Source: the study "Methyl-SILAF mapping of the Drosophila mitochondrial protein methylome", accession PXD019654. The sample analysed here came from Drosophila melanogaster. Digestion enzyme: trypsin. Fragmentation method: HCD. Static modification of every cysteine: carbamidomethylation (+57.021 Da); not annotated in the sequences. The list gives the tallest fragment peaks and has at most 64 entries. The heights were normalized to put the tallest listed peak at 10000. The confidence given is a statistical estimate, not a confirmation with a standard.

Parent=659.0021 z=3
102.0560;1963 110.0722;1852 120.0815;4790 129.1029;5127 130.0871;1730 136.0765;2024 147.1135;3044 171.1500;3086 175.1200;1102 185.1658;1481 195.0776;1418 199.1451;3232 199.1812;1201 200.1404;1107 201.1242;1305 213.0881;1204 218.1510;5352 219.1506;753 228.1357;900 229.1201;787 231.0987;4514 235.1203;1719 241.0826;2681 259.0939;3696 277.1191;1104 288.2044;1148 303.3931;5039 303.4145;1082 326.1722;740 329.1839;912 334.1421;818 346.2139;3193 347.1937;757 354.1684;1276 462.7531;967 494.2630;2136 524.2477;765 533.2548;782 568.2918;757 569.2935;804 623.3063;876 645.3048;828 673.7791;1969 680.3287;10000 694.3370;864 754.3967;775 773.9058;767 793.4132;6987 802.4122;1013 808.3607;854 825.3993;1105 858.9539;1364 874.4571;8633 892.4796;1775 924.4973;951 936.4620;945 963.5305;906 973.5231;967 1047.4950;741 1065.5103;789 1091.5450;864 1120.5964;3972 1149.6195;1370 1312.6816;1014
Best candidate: EELGPHYKEVLGEFEAK (0.99)
Measured neutral mass: 1973.984 Da
Order not fixed by the main ion series: P5-H6, K8-E9
Marked peaks:
  147.1135 y1
  218.1510 y2
  347.1937 y3
  494.2630 y4
  623.3063 y5
  680.3287 y6
  793.4132 y7
  892.4796 y8
  1149.6195 y10
  1312.6816 y11
  773.9058 y13^2
  802.4122 y14^2
  858.9539 y15^2
  259.0939 b2
  129.1029 y1-H2O
  130.0871 y1-NH3
  200.1404 y2-H2O
  201.1242 y2-NH3
  329.1839 y3-H2O
  241.0826 b2-H2O
  354.1684 b3-H2O
  645.3048 b6-H2O
  808.3607 b7-H2O
  936.4620 b8-H2O
  1065.5103 b9-H2O
  533.2548 b9-H2O^2
  102.0560 a1
  231.0987 a2
  229.1201 EV internal
  235.1203 PH internal
  277.1191 EF internal
  334.1421 GEF internal
  754.3967 PHYKEV internal
  110.0722 H immonium
  120.0815 F immonium
  136.0765 Y immonium